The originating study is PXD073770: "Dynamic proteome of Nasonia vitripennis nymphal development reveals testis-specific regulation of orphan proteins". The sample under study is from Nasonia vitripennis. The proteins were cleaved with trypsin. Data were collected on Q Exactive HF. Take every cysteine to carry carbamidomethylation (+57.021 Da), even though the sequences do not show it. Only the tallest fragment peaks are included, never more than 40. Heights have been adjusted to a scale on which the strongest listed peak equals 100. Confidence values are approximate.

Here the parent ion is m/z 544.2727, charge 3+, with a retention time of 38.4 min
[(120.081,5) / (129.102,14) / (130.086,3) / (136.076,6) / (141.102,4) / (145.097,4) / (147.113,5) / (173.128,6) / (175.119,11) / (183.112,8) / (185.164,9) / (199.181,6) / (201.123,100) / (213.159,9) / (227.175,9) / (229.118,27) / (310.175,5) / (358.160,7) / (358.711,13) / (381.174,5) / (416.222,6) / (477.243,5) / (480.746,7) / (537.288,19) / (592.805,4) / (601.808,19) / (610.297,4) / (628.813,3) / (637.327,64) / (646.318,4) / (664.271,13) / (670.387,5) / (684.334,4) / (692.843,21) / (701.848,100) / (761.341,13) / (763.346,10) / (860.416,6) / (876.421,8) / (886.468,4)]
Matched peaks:
175.12 → y1
358.71 → y5²⁺
416.22 → y6²⁺
480.75 → y7²⁺
537.29 → y8²⁺
601.81 → y9²⁺
637.33 → y10²⁺
701.85 → y11²⁺
229.12 → b2
358.16 → b3
592.81 → y9-H2O²⁺
628.81 → y10-NH3²⁺
692.84 → y11-H2O²⁺
201.12 → a2
Peptide call: DLEAELEDERKQR [almost certain]
Mods: none; Calculated mass: 1629.7958 Da; Explained intensity: 70%; Stretches of unproven order: D1-L2, E9-Q12